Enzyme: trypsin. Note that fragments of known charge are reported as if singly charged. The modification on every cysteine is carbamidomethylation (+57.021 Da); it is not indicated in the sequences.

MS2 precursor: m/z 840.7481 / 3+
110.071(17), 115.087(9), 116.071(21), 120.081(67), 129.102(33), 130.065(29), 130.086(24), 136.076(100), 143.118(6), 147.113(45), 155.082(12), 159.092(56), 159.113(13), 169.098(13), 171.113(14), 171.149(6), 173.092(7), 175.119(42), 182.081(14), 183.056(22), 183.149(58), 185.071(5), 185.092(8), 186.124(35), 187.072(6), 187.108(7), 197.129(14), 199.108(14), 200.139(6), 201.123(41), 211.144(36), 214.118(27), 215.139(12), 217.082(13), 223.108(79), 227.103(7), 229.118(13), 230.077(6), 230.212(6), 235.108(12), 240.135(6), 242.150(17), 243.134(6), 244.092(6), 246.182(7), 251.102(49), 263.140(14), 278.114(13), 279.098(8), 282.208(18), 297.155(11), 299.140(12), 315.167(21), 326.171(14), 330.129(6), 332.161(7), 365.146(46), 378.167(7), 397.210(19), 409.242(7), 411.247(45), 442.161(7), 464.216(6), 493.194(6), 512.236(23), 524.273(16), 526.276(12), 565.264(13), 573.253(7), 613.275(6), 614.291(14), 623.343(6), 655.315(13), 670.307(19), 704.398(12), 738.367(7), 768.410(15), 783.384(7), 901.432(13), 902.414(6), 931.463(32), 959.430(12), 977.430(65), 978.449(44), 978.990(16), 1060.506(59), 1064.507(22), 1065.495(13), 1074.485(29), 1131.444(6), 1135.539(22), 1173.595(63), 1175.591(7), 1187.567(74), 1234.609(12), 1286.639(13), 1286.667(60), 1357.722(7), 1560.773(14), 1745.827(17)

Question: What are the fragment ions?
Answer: 136.076 -> imm. Y; 223.108 -> a2; 1173.595 -> y9; 1286.667 -> y10; 1060.506 -> y8; 251.102 -> b2; 365.146 -> b3; 411.247 -> y3; 175.119 -> y1; 931.463 -> y7; 512.236 -> int PLGED; 315.167 -> int NVT; 397.210 -> int PLGE; 110.071 -> imm. H; 1745.827 -> y15; 768.410 -> y6; 655.315 -> y5; 565.264 -> b5; 526.276 -> y4; 297.155 -> int NVT-H2O; 1357.722 -> y11; 464.216 -> b4

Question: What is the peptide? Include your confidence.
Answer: SYNVTPLGEDSAIIEYLEDHVR, very high, 99%
Likely co-fragmented peptide: DNIRDFTDPLVVAYYDVDYVK (3+, m/z 840.75): 147.113 -> y1; 230.077 -> b2; 246.182 -> y2; 409.242 -> y3; 524.273 -> y4; 614.291 -> b5; 623.343 -> y5; 738.367 -> y6; 901.432 -> y7; 977.430 -> b8; 1074.485 -> b9; 1135.539 -> y9; 1187.567 -> b10; 1234.609 -> y10; 1286.639 -> b11